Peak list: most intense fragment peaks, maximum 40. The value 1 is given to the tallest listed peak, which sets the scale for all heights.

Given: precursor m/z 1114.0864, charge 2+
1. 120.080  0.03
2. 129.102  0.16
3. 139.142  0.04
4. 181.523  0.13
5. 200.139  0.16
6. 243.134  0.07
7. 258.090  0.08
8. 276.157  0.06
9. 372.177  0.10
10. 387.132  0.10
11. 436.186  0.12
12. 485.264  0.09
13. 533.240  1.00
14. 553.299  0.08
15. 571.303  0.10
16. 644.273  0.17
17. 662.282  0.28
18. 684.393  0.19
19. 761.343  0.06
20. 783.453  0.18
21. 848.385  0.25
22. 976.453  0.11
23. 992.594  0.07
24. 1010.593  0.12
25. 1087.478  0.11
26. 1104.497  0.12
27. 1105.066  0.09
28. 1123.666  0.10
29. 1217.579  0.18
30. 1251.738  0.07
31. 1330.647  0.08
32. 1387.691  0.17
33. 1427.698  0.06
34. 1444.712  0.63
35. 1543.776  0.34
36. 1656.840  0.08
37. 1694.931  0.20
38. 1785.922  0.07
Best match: AKLEELVGGLLQQSVEPC(+57.02)EK
Confidence in the match: 99%
Mods: carbamidomethylation on C18
Mass error: +0.7 ppm
Matched intensity: 97%
Bonds covered: 16 of 19
Species: Toxoplasma gondii
Neutral mass: 2226.158 Da
Order not shown by the fragments: A1-K2, L3-E4, E19-K20
Ion assignments: y1-H2O at 129.102, b2 at 200.139, internal LE at 243.134, internal PC(+57.02) at 258.090, y2 at 276.157, internal LEE at 372.177, internal EPC(+57.02) at 387.132, y3 at 436.186, internal LEEL at 485.264, y4 at 533.240, b5-H2O at 553.299, b5 at 571.303, y5-H2O at 644.273, y5 at 662.282, b6 at 684.393, y6 at 761.343, b7 at 783.453, y7 at 848.385, y8 at 976.453, b10-H2O at 992.594, b10 at 1010.593, y9-NH3 at 1087.478, y9 at 1104.497, precursor-H2O^2 at 1105.066, b11 at 1123.666, y10 at 1217.579, b12 at 1251.738, y11 at 1330.647, y12 at 1387.691, y13-NH3 at 1427.698, y13 at 1444.712, y14 at 1543.776, y15 at 1656.840, b16 at 1694.931, y16 at 1785.922

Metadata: This one is from Toxoplasma gondii ME49. Sample details: strain: ME49; extract: in-gel tryptic digest. Protease used: trypsin. Data acquired on Orbitrap Eclipse.